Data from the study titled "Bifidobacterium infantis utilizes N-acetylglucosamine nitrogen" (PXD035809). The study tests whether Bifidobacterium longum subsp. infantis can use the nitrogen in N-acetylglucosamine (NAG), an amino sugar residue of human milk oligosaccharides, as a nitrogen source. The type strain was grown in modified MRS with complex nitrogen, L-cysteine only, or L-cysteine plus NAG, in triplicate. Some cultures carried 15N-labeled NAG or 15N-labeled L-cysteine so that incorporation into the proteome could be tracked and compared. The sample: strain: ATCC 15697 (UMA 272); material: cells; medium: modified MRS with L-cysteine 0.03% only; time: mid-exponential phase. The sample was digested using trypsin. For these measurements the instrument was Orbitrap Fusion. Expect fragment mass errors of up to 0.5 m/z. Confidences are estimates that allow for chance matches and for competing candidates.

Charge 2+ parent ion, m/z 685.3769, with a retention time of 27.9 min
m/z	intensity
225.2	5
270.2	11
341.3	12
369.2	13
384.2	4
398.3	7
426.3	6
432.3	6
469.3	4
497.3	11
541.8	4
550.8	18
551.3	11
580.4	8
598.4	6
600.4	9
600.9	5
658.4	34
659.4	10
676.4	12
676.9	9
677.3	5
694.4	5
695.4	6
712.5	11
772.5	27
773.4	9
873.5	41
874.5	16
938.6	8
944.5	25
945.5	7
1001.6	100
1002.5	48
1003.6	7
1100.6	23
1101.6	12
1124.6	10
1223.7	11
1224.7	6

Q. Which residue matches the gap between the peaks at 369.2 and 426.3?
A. That is a gap of 57.1, so it matches glycine (G) (residue mass 57.0).

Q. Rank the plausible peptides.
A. IGVVGATNPEWVK
ID confidence: 99%

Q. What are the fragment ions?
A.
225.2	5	?
270.2	11	b3+
341.3	12	a4+
369.2	13	b4+
384.2	4	?
398.3	7	a5+
426.3	6	b5+
432.3	6	y3+
469.3	4	a6+
497.3	11	b6+
541.8	4	y10-H2O++
550.8	18	y10++
551.3	11	?
580.4	8	b7-H2O+
598.4	6	b7+
600.4	9	y11++
600.9	5	?
658.4	34	y5+
659.4	10	y5+ M+1
676.4	12	prec-H2O++
676.9	9	?
677.3	5	?
694.4	5	b8-H2O+
695.4	6	b8-NH3+
712.5	11	b8+
772.5	27	y6+
773.4	9	y6+ M+1
873.5	41	y7+
874.5	16	y7+ M+1
938.6	8	b10+
944.5	25	y8+
945.5	7	y8+ M+1
1001.6	100	y9+
1002.5	48	y9+ M+1
1003.6	7	?
1100.6	23	y10+
1101.6	12	y10+ M+1
1124.6	10	b11+
1223.7	11	b12+
1224.7	6	b12+ M+1